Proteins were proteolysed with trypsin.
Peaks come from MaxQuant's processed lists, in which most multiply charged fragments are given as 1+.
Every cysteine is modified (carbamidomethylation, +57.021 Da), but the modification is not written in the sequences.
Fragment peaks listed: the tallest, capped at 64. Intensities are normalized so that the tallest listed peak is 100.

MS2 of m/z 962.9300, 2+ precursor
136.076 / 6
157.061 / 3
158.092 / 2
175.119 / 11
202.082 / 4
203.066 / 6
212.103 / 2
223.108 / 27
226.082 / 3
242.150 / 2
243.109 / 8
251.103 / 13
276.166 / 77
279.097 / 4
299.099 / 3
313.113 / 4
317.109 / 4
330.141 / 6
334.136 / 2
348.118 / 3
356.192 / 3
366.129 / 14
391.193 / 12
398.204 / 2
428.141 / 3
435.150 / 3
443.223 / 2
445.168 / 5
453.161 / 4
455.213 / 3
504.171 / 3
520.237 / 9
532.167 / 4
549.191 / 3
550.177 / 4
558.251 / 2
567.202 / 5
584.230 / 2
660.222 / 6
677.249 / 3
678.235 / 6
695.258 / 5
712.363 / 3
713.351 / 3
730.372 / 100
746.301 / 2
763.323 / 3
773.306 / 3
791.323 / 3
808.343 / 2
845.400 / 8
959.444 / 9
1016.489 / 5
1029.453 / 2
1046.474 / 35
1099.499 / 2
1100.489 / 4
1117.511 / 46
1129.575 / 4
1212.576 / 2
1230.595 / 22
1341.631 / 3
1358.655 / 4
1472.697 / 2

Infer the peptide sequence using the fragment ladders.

Neutral precursor mass: 1923.845 Da, from m/z 962.9300 at charge 2+.

y ions in order from the C-terminus, measured from water plus a proton (19.018):
y1 175.119: +156.101 = R
y2 276.166: +101.047 = T
y3 391.193: +115.027 = D
y4 520.237: +129.044 = E
y6 730.372: +210.135 = maybe L/I + P; order not shown
y7 845.400: +115.028 = D
y8 959.444: +114.044 = N
y9 1046.474: +87.030 = S
y10 1117.511: +71.037 = A
y11 1230.595: +113.084 = L/I
y12 1358.655: +128.060 = Q
y13 1472.697: +114.042 = N
From the end of the y ladder to the whole peptide (MH+): 452.16 = unidentified residues

b-ion series, N-terminus onward, starting at 1.007 (a proton):
b2 251.103: +250.096 = maybe S + Y; order not shown
b3 366.129: +115.026 = D
b4 453.161: +87.032 = S
b5 567.202: +114.041 = N
b6 695.258: +128.056 = Q
b7 808.343: +113.085 = L/I

Putting the steps together: <250.096>DSNQLASND<210.135>EDTR. This is not a full sequence. Read L as L or I.

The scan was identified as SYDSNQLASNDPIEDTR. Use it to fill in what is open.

250.096: SY, 250.095 by calculation
210.135: PI, 210.137 by calculation
Total: 1923.845 Da calculated, 1923.845 Da from the precursor.

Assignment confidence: confident
Peak assignments:
y1: 175.119
y2: 276.166
y3: 391.193
y4: 520.237
y6: 730.372
y7: 845.400
y8: 959.444
y9: 1046.474
y10: 1117.511
y11: 1230.595
y12: 1358.655
y13: 1472.697
b2: 251.103
b3: 366.129
b4: 453.161
b5: 567.202
b6: 695.258
b7: 808.343
y1-NH3: 158.092
y6-H2O: 712.363
y6-NH3: 713.351
y9-NH3: 1029.453
y10-H2O: 1099.499
y10-NH3: 1100.489
y11-H2O: 1212.576
y12-NH3: 1341.631
b3-H2O: 348.118
b4-H2O: 435.150
b5-H2O: 549.191
b5-NH3: 550.177
b6-H2O: 677.249
b6-NH3: 678.235
b7-NH3: 791.323
a2: 223.108
internal-SN: 202.082
internal-DS: 203.066
internal-QL: 242.150
internal-NQ: 243.109
internal-YD: 279.097
internal-DSN-H2O: 299.099
internal-DSN: 317.109
internal-SNQ: 330.141
internal-NQL: 356.192
internal-SNQL: 443.223
internal-DSNQ: 445.168
internal-DPIE: 455.213
imm(Y): 136.076